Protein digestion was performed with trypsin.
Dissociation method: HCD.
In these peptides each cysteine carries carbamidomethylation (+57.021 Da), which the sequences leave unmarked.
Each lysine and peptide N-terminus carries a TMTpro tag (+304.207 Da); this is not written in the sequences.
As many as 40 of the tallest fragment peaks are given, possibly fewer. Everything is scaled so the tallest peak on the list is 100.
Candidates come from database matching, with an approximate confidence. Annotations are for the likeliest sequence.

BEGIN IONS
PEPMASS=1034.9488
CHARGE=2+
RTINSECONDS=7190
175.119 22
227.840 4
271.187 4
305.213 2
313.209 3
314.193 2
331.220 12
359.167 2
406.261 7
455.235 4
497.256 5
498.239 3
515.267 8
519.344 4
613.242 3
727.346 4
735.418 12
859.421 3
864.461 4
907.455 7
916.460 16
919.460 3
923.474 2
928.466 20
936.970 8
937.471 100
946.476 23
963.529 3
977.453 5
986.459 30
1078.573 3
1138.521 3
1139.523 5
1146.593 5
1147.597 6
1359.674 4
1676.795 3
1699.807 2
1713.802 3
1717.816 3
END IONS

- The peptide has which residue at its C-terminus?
  Arginine, symbol R.

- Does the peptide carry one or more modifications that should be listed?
  Yes, it has phosphorylation on S8 and phosphorylation on S11.

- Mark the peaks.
  175.119 [y1], 305.213 [whole tag], 313.209 [y2-H2O], 314.193 [y2-NH3], 331.220 [y2], 406.261 [b1], 515.267 [y4-H3PO4], 519.344 [b2], 613.242 [y4], 727.346 [y6-H3PO4], 735.418 [b4], 864.461 [b5], 963.529 [b6], 1146.593 [b8-H3PO4], 1147.597 [b8-H3PO4 isotope]

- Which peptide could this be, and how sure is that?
  TLTDEVNS[Phospho]PDS[Phospho]DRR
Probability: 99%

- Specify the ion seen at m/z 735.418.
  The ion observed at m/z 735.418 is b4. It represents the first 4 residues (TLTD), charge 1+.

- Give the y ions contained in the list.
  y1, y2 and y4.